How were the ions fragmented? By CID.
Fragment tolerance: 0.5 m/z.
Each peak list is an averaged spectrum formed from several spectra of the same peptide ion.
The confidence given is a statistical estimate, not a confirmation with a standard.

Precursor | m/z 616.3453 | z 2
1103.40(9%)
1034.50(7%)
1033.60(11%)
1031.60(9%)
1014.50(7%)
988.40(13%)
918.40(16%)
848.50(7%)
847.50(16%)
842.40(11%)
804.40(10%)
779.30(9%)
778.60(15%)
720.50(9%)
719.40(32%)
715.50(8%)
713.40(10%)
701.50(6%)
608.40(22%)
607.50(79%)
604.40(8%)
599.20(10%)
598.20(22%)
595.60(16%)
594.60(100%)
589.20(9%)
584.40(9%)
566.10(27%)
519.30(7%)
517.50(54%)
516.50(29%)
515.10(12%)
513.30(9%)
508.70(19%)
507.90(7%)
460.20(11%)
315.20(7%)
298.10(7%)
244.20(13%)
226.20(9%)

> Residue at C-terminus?
Lysine, symbol K.

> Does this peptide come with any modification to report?
Nope.

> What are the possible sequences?
TPWQVTFKPK, probability 99%

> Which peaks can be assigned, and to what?
244.20 = y2, 519.30 = y4, 719.40 = y6, 847.50 = y7, 1033.60 = y8, 517.50 = y8^2, 566.10 = y9^2, 513.30 = b4, 713.40 = b6, 988.40 = b8, 226.20 = y2-H2O, 701.50 = y6-H2O, 842.40 = b7-H2O, 607.50 = p-H2O^2, 720.50 = y6 iso1, 848.50 = y7 iso1, 1034.50 = y8 iso1

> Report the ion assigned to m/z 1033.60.
m/z 1033.60, ion y8, the last 8 residues (WQVTFKPK), charge 1+.

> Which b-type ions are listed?
b4, b6 and b8.

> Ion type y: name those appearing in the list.
y2, y4, y6, y7, y8 and y9.